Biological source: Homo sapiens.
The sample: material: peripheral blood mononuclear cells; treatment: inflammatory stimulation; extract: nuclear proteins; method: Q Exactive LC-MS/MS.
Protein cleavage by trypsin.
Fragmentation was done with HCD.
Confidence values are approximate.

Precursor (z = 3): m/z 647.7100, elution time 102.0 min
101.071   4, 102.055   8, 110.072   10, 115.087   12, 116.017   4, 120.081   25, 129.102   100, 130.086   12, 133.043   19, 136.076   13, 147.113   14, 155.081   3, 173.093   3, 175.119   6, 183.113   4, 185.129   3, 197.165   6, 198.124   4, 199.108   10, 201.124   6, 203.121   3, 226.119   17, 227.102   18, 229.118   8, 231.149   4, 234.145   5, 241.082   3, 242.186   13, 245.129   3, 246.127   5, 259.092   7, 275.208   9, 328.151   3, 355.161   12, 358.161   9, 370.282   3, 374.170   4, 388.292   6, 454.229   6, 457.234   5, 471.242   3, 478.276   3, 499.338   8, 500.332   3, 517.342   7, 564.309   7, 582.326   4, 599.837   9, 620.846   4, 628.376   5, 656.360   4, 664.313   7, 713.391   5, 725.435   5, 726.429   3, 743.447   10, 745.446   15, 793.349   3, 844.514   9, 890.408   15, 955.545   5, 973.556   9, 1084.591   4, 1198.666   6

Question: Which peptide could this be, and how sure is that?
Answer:
* KLKFPEPQEVVEELKK, 99%

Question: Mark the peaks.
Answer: 129.102 is y1-H2O, 120.081 is imm. F, 745.446 is y6, 147.113 is y1, 242.186 is b2, 355.161 is internal EPQ, 130.086 is y1-NH3, 743.447 is b6, 973.556 is y8, 844.514 is y7, 275.208 is y2, 599.837 is y10++, 358.161 is internal VEE, 499.338 is b4-H2O, 102.055 is imm. E, 388.292 is y3, 1198.666 is y10, 454.229 is internal PQEV, 725.435 is b6-H2O, 955.545 is y8-H2O, 374.170 is internal FPE, 101.071 is imm. Q, 1084.591 is y9-NH3, 471.242 is internal VEEL, 370.282 is b3, 478.276 is y8-H2O++